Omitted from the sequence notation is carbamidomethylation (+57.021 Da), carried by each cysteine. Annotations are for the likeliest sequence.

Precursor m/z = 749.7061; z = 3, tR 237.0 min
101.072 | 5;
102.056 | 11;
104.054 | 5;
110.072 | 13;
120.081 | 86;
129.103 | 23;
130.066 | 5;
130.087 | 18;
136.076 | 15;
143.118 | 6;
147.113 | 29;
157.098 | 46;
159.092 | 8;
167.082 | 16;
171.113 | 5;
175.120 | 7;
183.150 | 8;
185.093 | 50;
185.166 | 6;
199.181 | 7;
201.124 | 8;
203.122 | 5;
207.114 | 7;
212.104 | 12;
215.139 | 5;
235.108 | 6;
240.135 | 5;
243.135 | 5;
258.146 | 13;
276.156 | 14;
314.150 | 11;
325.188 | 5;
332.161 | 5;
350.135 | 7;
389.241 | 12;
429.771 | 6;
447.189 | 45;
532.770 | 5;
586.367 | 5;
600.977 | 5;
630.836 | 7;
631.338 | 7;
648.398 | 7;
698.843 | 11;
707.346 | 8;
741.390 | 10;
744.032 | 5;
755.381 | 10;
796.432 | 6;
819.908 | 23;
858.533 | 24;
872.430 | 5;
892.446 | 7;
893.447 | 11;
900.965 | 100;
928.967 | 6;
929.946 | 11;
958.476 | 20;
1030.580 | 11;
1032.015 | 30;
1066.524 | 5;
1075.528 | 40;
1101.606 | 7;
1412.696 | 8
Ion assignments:
  147.11 y1+
  276.16 y2+
  389.24 y3+
  630.84 y10++
  900.97 y15++
  958.48 y16++
  1032.02 y17++
  1075.53 y18++
  185.09 b2+
  332.16 b3+
  447.19 b4+
  872.43 b15++
  929.95 b16++
  129.10 y1-H2O+
  130.09 y1-NH3+
  258.15 y2-H2O+
  892.45 y15-NH3++
  1066.52 y18-H2O++
  167.08 b2-H2O+
  314.15 b3-H2O+
  157.10 a2+
  744.03 parent-NH3+++
  201.12 internal LS
  207.11 internal SF-CO
  212.10 internal PN
  215.14 internal EL-CO
  235.11 internal SF
  243.14 internal EL
  325.19 internal PNL
  350.14 internal SFD
  102.06 imm. E
  104.05 imm. M
  120.08 imm. F
  631.34 y10++ isotope
Top candidate: PSFDPNLSELREIMNDLEK
Probability: 0.99
Modified residues: none
Chemical formula: C97H155N25O34S
Monoisotopic mass: 2246.0889 Da
Intensity explained: 73%
Source protein: DNA mismatch repair protein Msh2 (MSH2, P43246)
Protein's organism: Homo sapiens
Measured neutral mass: 2246.096 Da
Order not fixed by the main ion series: P5-E9, L10-N15

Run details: The sample comes from Homo sapiens. Experimental condition: material: cells; extract: HLA class I bound peptides (immunoprecipitation); fraction: SCX fraction 3. Fragmentation = HCD.